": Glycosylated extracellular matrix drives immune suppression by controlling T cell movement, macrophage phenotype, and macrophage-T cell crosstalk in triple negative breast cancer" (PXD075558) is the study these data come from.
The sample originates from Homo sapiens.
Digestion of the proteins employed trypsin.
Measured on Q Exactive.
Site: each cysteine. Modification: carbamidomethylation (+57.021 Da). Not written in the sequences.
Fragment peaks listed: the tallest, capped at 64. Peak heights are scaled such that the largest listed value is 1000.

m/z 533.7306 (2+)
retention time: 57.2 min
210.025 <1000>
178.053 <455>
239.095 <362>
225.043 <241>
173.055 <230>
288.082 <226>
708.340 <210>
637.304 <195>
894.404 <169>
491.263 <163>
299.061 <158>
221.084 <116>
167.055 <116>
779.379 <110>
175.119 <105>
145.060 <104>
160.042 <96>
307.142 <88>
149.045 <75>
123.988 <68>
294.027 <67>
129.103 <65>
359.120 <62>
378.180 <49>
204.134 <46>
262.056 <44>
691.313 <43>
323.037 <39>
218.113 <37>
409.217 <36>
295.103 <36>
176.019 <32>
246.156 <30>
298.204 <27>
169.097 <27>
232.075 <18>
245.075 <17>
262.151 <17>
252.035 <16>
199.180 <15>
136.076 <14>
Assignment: (+43.01)-EDAANNYAR - 90%
PTMs: carbamylation on the N-terminus; Formula: C42H63N15O18; Calculated mass: 1065.4476 Da; Explained intensity: 31%; Bonds covered: 7 of 8; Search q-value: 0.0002
Labelled peaks: 175.119 = y1 | 246.156 = y2 | 409.217 = y3 | 637.304 = y5 | 708.340 = y6 | 779.379 = y7 | 894.404 = y8 | 173.055 = b1 | 288.082 = b2 | 359.120 = b3 | 691.313 = y6-NH3 | 145.060 = a1 | 136.076 = imm Y